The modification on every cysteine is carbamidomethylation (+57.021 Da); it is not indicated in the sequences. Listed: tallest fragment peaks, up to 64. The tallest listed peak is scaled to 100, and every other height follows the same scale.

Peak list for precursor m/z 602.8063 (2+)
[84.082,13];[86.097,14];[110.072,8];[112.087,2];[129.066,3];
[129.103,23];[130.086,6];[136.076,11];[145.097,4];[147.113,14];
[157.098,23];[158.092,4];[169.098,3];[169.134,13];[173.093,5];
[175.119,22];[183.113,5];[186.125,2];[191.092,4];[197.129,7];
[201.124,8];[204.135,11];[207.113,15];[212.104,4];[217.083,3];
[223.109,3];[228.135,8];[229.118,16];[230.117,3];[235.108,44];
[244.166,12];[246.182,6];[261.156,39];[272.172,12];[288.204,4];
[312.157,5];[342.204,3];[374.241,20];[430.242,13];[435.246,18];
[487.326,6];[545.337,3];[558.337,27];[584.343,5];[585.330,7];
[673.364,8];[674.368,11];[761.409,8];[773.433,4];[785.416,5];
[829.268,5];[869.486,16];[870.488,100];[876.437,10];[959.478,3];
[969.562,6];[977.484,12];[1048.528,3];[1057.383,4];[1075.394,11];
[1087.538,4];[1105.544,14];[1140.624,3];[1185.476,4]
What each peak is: {"84.082": "immonium K-NH3", "129.103": "a2", "130.086": "y1-NH3", "147.113": "y1", "157.098": "b2", "228.135": "b3", "246.182": "y2", "545.337": "y5", "761.409": "y7", "876.437": "y8", "959.478": "y9-H2O", "977.484": "y9", "1048.528": "y10", "1087.538": "y11-H2O", "1105.544": "y11"}
Peptide matches:
1) VGATDTDEAVVK, secure
PTMs: none; Chemical formula: C50H85N13O21; Mass error: -0.2 ppm; Share of listed intensity explained: 21%; Bonds covered: 8 of 11; Protein match: GTPase Der (der, A0ABY3ZAF7); Residues the ladder does not order: T6-D7, E8-V10

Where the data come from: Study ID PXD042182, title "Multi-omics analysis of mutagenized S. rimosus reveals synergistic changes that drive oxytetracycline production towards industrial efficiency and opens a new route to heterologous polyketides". The sample analysed here came from Streptomyces rimosus subsp. rimosus. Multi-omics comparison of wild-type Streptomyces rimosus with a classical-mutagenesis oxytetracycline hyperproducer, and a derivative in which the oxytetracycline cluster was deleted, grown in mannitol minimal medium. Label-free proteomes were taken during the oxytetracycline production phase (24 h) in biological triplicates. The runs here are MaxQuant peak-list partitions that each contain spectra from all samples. The sample: material: cells. Proteolytic enzyme: trypsin. Acquisition instrument: Q Exactive HF. Processing: isotope clusters collapsed and converted to charge 1; other peaks left as measured.